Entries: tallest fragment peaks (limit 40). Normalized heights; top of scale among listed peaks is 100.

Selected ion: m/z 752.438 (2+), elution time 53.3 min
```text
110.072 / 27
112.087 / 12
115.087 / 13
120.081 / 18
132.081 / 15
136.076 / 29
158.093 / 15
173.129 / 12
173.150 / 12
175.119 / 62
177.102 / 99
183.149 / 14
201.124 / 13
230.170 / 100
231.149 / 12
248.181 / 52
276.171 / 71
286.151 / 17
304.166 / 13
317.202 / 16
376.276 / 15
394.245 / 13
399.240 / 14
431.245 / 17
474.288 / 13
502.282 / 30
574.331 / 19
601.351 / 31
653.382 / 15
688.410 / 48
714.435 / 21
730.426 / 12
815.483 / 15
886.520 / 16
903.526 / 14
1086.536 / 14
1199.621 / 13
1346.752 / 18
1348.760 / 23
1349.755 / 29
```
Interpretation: (+229.16)-SNAVLTALTTRQ - 0.99
PTMs: a TMT 6/10/11-plex tag on the N-terminus
Molecular formula: C61[13C]4H115N18[15N]O21
Monoisotopic mass: 1502.8619 Da
Explained intensity: 30%
Bonds covered: 7 of 11
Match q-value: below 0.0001
Organism: Synechococcus elongatus
Measured neutral mass: 1502.861 Da
Residues the ladder does not order: L8-Q12
Annotated peaks: {"cleaved tag": 230.17, "b4": 601.35, "b3": 502.28, "b5": 714.44, "y2-NH3": 286.15, "b2": 431.25, "b7": 886.52, "b1": 317.20, "b6": 815.48, "y8": 903.53, "a3": 474.29, "R-NH3 immonium": 112.09}

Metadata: The origin of the sample is Synechococcus elongatus PCC 7942 = FACHB-805. Conditions of this sample: strain: PCC 7942. The enzyme used for digestion was trypsin. The peptides were measured on Q Exactive HF.